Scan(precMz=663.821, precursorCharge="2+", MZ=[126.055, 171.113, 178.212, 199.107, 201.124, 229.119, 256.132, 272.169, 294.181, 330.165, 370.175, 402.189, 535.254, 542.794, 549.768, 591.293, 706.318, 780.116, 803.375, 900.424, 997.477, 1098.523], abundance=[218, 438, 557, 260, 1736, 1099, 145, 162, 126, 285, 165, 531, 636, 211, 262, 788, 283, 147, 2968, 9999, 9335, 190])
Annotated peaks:
int. TP-CO	171.113
int. TP	199.107
a2	201.124
b2	229.119
y2	272.169
b3	330.165
y7²⁺	402.189
y10²⁺	549.768
y5	591.293
y6	706.318
y7	803.375
y8	900.424
y9	997.477
y10	1098.523
Hits:
1) DITPPPDTMSPR: 99%
Intensity explained: 93%
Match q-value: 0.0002
Neutral mass: 1325.627 Da
Order not fixed by the main ion series: D1-I2, T8-S10, P11-R12

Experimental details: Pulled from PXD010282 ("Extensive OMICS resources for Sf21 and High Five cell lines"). Organisms in this study: Spodoptera frugiperda and Trichoplusia ni. Experimental condition: strain: High Five; material: cells; extract: tryptic peptides, high pH reversed-phase prefractionated; method: MaxQuant Andromeda peak list, HCD FTMS. Protein cleavage by trypsin. Multiply charged fragments may be listed at their singly charged m/z, since the data were charge-deconvoluted.